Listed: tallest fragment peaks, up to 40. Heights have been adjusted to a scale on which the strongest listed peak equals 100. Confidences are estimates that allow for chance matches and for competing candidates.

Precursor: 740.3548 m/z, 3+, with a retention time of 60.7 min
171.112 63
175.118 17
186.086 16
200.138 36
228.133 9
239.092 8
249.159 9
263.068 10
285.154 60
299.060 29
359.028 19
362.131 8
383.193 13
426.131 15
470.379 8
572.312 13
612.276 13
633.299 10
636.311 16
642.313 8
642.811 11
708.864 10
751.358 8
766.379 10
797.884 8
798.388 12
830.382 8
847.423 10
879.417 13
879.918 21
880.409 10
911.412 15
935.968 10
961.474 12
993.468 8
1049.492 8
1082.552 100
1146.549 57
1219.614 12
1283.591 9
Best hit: VANLYDM[Oxidation]IHPNALDNM[Oxidation]TVR
Certainty: confident
Not ruled out: nothing close
Mods: oxidation on M7 and oxidation on M16; Calculated monoisotopic mass: 2218.0511 Da; Explained intensity: 60%; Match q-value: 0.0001; Protein's organism: Nitrospira moscoviensis; Neutral mass: 2218.043 Da; Residues whose order the peaks leave open: V1-A2, Y5-I8, A12-D14, N15-V18
Peaks accounted for: y1 at 175.118; y5 at 636.311; y9 at 1049.492; y10 at 1146.549; y11++ at 642.313; y15++ at 911.412; b2 at 171.112; b3 at 285.154; b11++ at 642.811; y5-CH4SO at 572.312; y10-CH4SO at 1082.552; y11-CH4SO at 1219.614; y11-H2O++ at 633.299; y15-CH4SO++ at 879.417; int. YDM[Oxidation] at 426.131; y15-CH4SO++ isotope at 879.918

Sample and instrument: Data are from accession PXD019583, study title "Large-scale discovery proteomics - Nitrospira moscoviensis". Taxonomy: Nitrospira moscoviensis. Sample details: run type: fraction series; strain: M-1; genome: NZ_CP011801.1; material: cells; medium: NOB mineral salts medium with nitrite; setting: membrane bioreactor, steady state; extract: soluble protein fraction, high pH reversed-phase fractionated; fraction: high pH fraction 7. The protease used was trypsin. Acquisition was done on Q Exactive.